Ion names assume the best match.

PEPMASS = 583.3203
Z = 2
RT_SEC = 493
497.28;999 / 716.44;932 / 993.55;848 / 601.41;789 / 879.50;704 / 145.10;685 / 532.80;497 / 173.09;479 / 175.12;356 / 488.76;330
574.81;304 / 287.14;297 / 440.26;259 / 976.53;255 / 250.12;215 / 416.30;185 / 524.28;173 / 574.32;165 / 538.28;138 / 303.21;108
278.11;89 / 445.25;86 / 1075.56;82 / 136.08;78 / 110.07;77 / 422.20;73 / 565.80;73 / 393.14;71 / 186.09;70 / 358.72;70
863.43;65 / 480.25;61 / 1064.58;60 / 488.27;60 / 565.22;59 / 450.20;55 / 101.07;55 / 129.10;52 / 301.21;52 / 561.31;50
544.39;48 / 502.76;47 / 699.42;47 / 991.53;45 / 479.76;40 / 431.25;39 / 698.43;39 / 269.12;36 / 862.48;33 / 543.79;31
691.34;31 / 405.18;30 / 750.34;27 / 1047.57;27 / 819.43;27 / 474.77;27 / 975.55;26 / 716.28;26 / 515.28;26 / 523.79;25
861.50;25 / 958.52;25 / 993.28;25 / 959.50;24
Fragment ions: y1 +R 175.12 | y2 +K 303.21 | y3 +L 416.30 | y4 +K 544.39 | y5 +G 601.41 | y5 2+ 301.21 | y6 +D 716.44 | y6 2+ 358.72 | y7 +Y 879.50 | y7 2+ 440.26 | y8 +N 993.55 | y8 2+ 497.28 | y9 +A 1064.58 | y9 2+ 532.80 | b2 +TA 173.09 | b3 +N 287.14 | b4 +Y 450.20 | b5 +D 565.22 | b7 +GK 750.34 | b8 +L 863.43 | b9 +K 991.53 | y6-H2O 698.43 | y6-NH3 699.42 | y7-H2O 861.50 | y7-NH3 862.48 | y7-H2O 2+ 431.25 | y8-NH3 976.53 | y8-H2O 2+ 488.27 | y8-NH3 2+ 488.76 | y9-H2O 2+ 523.79 | y9-NH3 2+ 524.28 | b3-H2O 269.12 | a2 145.10 | a4 422.20 | precursor-H2O 2+ 574.32 | precursor-NH3 2+ 574.81 | internal AN 186.09 | internal NY-CO 250.12 | internal NY 278.11 | internal NYD 393.14 | Imm-Y 136.08
Rank 1: TANYDGKLKR
Certainty: almost certain, 99%
PTMs: none; Calculated mass: 1164.6251 Da; Precursor error: +0.8 ppm; Explained intensity: 90%; Bond coverage: 9 of 9; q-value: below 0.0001; Neutral mass: 1164.626 Da

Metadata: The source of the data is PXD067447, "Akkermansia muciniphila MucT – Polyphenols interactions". The analysed material came from Akkermansia muciniphila ATCC BAA-835. Sample details: strain: MucT (ATCC BAA-835); material: cells; medium: basal medium; treatment: vehicle control; time: 21 h. The sample was digested using trypsin. Acquisition: HCD on Orbitrap Exploris 480.